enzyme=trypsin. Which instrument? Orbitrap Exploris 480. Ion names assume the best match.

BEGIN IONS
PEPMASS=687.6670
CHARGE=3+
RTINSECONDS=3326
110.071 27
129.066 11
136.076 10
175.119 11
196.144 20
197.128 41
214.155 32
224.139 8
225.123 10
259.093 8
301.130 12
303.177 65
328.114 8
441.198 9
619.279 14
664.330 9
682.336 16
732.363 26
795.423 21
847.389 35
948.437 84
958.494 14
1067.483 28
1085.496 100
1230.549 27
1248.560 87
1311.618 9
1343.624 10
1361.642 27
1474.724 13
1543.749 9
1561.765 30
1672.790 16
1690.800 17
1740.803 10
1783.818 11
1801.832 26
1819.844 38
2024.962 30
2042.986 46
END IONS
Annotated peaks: 1085.496 (y9); 1248.560 (y10); 948.437 (y8); 303.177 (y2); 1819.844 (y15); 847.389 (y7); 214.155 (a2); 1561.765 (y13); 1067.483 (y9-H2O); 110.071 (imm H); 1230.549 (y10-H2O); 1361.642 (y11); 1801.832 (y15-H2O); 732.363 (y6); 795.423 (b7-H2O); 1690.800 (y14); 682.336 (b6-H2O); 1672.790 (y14-H2O); 619.279 (y5); 958.494 (b8-H2O); 1474.724 (y12); 301.130 (internal YH); 175.119 (y1); 1740.803 (b15-H2O); 1343.624 (y11-H2O); 136.076 (imm Y); 225.123 (b2-NH3); 1311.618 (b11-H2O); 1543.749 (y13-H2O); 259.093 (internal EE); 224.139 (b2-H2O)
Proposed sequence: QIEESLIYHTDLNSDQR, 99%
Mods: none; Theoretical neutral mass: 2059.9811 Da; Intensity explained: 82%; Bond coverage: 13 of 16; Measured neutral mass: 2059.979 Da; Order not fixed by the main ion series: Q1-I2, N13-D15